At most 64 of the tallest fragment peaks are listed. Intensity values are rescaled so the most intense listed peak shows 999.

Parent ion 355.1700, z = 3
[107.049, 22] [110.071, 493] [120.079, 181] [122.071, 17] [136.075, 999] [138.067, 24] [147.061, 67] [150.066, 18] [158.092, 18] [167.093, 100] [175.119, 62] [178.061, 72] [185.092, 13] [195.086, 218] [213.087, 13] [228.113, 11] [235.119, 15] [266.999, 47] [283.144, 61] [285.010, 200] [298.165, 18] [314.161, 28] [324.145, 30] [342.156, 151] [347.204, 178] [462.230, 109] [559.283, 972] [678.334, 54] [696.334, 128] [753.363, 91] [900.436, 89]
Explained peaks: 175.119 y1 +R | 347.204 y3 +AT | 462.230 y4 +D | 559.283 y5 +P | 753.363 y7 +GH | 900.436 y8 +F | 158.092 y1-17 | 678.334 y6-18 | 283.144 a2 | 167.093 int(GH-28) | 185.092 int(PD-28) | 195.086 int(GH) | 213.087 int(PD) | 235.119 int(HP) | 342.156 int(FGH) | 110.071 imm(H) | 120.079 imm(F) | 136.075 imm(Y)
Proposed peptide: YFGHPDATR 99%
Elemental formula: C48H66N14O14
Cleavages seen: 6 of 8
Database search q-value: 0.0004
Stretches of unproven order: G3-H4, A7-T8

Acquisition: Cleavage enzyme: trypsin.